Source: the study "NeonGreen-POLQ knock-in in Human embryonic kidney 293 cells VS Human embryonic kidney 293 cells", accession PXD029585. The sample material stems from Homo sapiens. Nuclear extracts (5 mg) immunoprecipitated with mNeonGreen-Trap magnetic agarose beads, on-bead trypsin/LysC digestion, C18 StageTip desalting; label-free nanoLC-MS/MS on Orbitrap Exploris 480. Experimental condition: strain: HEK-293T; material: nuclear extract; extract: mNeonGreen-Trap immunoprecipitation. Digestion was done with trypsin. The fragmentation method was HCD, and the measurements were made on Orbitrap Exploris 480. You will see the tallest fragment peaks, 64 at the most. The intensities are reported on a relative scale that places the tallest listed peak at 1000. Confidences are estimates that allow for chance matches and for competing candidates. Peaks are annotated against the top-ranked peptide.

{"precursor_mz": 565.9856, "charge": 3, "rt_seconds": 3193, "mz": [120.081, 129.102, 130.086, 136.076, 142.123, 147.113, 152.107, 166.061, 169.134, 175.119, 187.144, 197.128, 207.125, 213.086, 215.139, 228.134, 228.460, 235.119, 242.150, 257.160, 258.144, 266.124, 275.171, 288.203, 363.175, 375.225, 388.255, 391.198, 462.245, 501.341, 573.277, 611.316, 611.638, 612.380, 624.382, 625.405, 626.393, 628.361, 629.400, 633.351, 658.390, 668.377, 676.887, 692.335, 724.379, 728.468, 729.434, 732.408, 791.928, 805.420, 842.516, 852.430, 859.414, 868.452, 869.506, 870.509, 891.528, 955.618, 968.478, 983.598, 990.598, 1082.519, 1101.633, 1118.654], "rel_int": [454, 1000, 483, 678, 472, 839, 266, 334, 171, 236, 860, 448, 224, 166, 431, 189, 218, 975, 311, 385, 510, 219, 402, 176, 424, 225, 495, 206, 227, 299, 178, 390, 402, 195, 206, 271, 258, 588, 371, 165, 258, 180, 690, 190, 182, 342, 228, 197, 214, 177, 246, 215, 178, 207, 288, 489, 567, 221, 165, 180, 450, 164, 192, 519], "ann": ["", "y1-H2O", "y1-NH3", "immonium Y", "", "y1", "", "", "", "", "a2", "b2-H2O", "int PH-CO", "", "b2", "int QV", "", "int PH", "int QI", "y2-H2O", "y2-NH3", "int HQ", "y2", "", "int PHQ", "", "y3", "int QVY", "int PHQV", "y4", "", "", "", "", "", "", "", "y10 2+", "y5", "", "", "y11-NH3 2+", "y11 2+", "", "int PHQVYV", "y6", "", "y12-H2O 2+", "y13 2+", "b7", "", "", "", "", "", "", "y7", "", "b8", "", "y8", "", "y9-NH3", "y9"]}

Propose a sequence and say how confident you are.
LTEPHQVYVQILQK
Estimated confidence: secure
Close rivals: none in contention

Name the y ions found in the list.
y1, y2, y3, y4, y5, y6, y7, y8, y9, y10, y11 and y13.

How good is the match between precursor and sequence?
The theoretical m/z is 565.9858, which gives an error of -0.3 ppm.

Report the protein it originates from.
Origin recognition complex subunit 1 (ORC1, Q13415), residues 573 to 586.